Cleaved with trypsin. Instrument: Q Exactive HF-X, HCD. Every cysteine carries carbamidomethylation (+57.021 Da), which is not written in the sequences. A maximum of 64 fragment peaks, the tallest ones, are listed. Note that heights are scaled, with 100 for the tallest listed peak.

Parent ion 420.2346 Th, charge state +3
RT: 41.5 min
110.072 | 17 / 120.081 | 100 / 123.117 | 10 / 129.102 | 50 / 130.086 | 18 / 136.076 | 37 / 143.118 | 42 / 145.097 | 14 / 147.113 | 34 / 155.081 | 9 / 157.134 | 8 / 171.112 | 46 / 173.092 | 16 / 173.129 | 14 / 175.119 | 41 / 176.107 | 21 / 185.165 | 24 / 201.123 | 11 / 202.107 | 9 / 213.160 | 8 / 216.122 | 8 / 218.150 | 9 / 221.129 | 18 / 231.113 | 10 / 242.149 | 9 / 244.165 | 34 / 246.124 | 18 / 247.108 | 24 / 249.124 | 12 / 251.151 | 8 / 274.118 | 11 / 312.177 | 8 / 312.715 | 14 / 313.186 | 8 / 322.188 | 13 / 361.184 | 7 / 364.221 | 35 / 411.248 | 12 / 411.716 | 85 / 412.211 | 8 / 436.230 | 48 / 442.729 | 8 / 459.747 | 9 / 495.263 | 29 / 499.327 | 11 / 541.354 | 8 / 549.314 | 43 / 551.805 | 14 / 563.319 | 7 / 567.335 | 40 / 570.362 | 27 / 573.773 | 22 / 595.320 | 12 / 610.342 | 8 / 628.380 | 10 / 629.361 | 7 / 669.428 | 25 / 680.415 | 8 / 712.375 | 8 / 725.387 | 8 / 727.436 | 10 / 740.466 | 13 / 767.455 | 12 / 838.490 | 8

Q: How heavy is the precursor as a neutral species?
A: In daltons, 1257.682, from (m/z − 1.00728) × 3.

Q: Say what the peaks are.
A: 175.119 = y1; 312.177 = y2; 411.248 = y3; 567.335 = y5; 680.415 = y6; 767.455 = y7; 838.490 = y8; 249.124 = b2; 231.113 = b2-H2O; 221.129 = a2; 110.072 = imm. H; 120.081 = imm. F

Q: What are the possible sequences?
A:
  FTATASIGVVHR | 99%

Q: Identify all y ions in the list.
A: y1, y2, y3, y5, y6, y7 and y8.